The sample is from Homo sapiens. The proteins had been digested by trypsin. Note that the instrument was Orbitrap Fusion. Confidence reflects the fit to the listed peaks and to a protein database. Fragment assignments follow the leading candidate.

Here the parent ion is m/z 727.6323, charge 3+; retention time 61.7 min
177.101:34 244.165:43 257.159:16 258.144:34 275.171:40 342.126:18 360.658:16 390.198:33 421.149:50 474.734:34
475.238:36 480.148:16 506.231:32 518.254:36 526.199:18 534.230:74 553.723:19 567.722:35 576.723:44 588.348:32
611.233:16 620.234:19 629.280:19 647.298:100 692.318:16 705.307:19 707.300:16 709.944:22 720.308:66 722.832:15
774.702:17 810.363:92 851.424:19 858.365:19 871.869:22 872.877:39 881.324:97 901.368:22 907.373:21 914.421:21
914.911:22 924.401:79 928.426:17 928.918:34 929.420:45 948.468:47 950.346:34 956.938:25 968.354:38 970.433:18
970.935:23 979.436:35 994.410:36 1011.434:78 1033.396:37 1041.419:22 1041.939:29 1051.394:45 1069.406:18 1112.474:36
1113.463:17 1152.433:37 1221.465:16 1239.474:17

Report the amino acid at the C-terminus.
Lysine, symbol K.

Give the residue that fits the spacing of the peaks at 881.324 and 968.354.
Delta = 87.030; match: serine (S) (residue mass 87.032).

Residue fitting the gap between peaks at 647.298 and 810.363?
The gap amounts to 163.065; the matching residue is tyrosine (Y) at residue mass 163.063.

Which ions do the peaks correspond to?
- 275.171: y2 +QK
- 390.198: y3 +D
- 518.254: y4 +Q
- 647.298: y5 +E
- 810.363: y6 +Y
- 924.401: y7 +N
- 1011.434: y8 +S
- 1112.474: y9 +T
- 421.149: b4
- 534.230: b5 +L
- 720.308: b6 +W
- 360.658: b6^2
- 881.324: b7 +C(+58.01)
- 968.354: b8 +S
- 1069.406: b9 +T
- 257.159: y2-H2O
- 258.144: y2-NH3
- 629.280: y5-H2O
- 907.373: y7-NH3
- 994.410: y8-NH3
- 871.869: y14-H2O^2
- 950.346: b8-H2O
- 1051.394: b9-H2O
- 526.199: b9-H2O^2
- 1152.433: b10-H2O
- 576.723: b10-H2O^2
- 1239.474: b11-H2O
- 620.234: b11-H2O^2
- 506.231: a5
- 692.318: a6

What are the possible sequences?
(-17.03)-QDGHLWC(+58.01)STTSNYEQDQK
How sure: 99%

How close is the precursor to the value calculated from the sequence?
The calculated m/z equals 727.6324; accordingly, the error equals -0.1 ppm.

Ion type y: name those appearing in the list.
y2, y3, y4, y5, y6, y7, y8 and y9.

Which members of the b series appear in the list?
b4, b5, b6, b7, b8 and b9.